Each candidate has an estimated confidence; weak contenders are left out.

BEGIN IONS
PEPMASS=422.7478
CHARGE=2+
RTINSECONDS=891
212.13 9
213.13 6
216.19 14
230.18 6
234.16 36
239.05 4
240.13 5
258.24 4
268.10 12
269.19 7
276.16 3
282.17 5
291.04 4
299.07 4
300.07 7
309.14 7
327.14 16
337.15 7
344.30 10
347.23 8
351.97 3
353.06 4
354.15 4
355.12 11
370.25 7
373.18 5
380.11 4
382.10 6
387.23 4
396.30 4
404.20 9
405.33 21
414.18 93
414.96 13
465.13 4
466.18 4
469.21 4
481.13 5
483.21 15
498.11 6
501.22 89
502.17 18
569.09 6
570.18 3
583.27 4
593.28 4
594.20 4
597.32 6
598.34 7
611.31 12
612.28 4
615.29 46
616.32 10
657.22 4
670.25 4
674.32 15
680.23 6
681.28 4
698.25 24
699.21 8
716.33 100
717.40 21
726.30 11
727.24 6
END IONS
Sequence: KTNPGLSK
Conf.: high
Other contenders: -
Elemental formula: C36H65N11O12 | Specificity: one end was not made by the enzyme | Order taken from the database: none
Ions assigned:
716.33 → y7
414.18 → prec-18^2
501.22 → y5
615.29 → y6
234.16 → y2
698.25 → b7
717.40 → y7 isotope
502.17 → y5 isotope
327.14 → b3-17
483.21 → y5-18
611.31 → b6
616.32 → y6 isotope
212.13 → b2-18
404.20 → y4
699.21 → b7 isotope
347.23 → y3
680.23 → b7-18
597.32 → y6-18
230.18 → b2
593.28 → b6-18
612.28 → b6 isotope

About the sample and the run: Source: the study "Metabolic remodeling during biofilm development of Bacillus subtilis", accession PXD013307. Source organism: Bacillus subtilis subsp. subtilis NCIB 3610 = ATCC 6051 = DSM 10. Proteins were cut into peptides with trypsin. The spectra were recorded with HCD fragmentation. The fragment scans are low resolution (about ±0.5 m/z).